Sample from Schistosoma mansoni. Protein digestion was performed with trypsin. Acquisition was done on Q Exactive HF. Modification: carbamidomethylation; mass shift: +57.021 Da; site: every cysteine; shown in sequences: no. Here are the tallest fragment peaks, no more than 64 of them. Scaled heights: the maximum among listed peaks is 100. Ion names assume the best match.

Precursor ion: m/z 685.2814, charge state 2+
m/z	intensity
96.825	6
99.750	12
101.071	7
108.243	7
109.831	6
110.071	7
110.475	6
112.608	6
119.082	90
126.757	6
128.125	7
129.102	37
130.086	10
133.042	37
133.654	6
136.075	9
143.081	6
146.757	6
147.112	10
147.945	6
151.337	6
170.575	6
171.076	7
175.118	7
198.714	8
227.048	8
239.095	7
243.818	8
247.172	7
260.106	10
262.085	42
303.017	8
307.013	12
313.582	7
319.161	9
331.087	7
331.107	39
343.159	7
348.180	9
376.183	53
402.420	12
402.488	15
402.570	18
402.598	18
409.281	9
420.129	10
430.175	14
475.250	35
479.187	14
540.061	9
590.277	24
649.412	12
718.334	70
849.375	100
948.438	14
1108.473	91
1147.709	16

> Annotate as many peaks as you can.
129.102 y1-H2O, 130.086 y1-NH3, 133.042 C(cam) immonium, 147.112 y1, 260.106 internal CV, 262.085 b2, 319.161 y3, 343.159 internal GADV, 376.183 y4, 475.250 y5, 590.277 y6, 718.334 y8, 849.375 y9, 948.438 y10, 1108.473 y11

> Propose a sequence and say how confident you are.
TCCVMGADVGGDK 99%

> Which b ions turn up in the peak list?
b2.